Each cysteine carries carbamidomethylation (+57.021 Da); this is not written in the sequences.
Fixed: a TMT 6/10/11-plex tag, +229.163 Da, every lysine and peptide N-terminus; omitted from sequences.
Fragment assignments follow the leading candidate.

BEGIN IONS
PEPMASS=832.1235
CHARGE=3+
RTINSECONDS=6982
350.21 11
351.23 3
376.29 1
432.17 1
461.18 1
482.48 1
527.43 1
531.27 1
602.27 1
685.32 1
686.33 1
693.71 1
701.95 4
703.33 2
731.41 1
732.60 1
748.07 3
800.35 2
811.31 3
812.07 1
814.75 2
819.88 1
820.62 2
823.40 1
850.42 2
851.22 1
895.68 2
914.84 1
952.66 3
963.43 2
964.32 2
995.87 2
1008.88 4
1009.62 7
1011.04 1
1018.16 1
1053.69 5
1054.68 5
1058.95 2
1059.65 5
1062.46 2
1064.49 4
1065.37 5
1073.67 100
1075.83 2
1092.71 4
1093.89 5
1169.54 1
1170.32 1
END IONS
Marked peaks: 350.21 is y3 +PPH | 701.95 is y10^2 | 850.42 is b6 | 1092.71 is b8 +LE | 895.68 is b12^2 | 952.66 is b13^2 +N | 351.23 is y3 isotope | 851.22 is b6 isotope
Leading candidate: AMVATFLEPEKNNLQPPH
Confidence in the match: 0.99
Runners-up: none found
Monoisotopic mass: 2493.3456 Da
Error: +1.2 ppm
Intensity explained: 14%
From protein: Phosphoglucomutase (PAPYR_2084, A0ABQ8UQT0)
Position in protein: 580-597
Order not fixed by the main ion series: A1-F6, L7-E8, P9-N12, L14-Q15, P16-H18

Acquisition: The sample was sourced from Paratrimastix pyriformis. The digestion used trypsin. The fragmentation method was CID, and the measurements were made on Orbitrap Fusion. Expect fragment mass errors of up to 0.5 m/z.